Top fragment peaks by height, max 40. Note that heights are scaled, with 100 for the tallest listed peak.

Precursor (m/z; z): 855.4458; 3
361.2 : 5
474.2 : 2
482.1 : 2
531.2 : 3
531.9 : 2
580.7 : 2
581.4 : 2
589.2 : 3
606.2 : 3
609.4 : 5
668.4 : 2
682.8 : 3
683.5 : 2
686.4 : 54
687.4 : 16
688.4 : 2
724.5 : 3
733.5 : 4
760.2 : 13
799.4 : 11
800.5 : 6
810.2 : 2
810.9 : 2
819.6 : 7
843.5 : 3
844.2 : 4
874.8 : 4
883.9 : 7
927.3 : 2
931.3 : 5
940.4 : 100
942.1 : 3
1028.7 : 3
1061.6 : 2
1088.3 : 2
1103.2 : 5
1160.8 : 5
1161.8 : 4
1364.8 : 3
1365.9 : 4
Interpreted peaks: [(361.2, "y3"), (474.2, "y4"), (589.2, "y5"), (668.4, "y6-H2O"), (686.4, "y6"), (687.4, "y6 isotope"), (724.5, "b11-H2O++"), (733.5, "b11++"), (760.2, "b12-H2O++"), (799.4, "y7"), (800.5, "y7 isotope"), (819.6, "b13++"), (874.8, "b14-H2O++"), (931.3, "b15-H2O++"), (940.4, "b15++"), (1028.7, "y9"), (1061.6, "b7"), (1160.8, "b8"), (1161.8, "b8 isotope"), (1364.8, "b10")]
Peptide candidates: {"[TMT6plex]-QSPQYEVVGFTATQIPN[Deamidated]IEGR": "98%"}
PTMs: a TMT 6/10/11-plex tag on the N-terminus and deamidation on N17; Formula: C111[13C]4H179N28[15N]O37; Monoisotopic mass: 2563.3121 Da; Cleavages seen: 11 of 20; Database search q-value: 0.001; Protein match: Cobalamin synthesis protein P47K (PAPYR_6463, A0ABQ8UME8); Protein positions: 586-606; Measured neutral mass: 2563.316 Da

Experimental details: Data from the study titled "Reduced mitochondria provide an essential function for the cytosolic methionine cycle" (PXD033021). Species sampled: Paratrimastix pyriformis. Conditions of this sample: material: cells; tmt channels: differential centrifugation subcellular fractions (LOPIT). Proteolytic enzyme: trypsin. The fragmentation method was CID, and the measurements were made on Orbitrap Fusion. Fragment masses are of low resolution, good to about 0.5 m/z.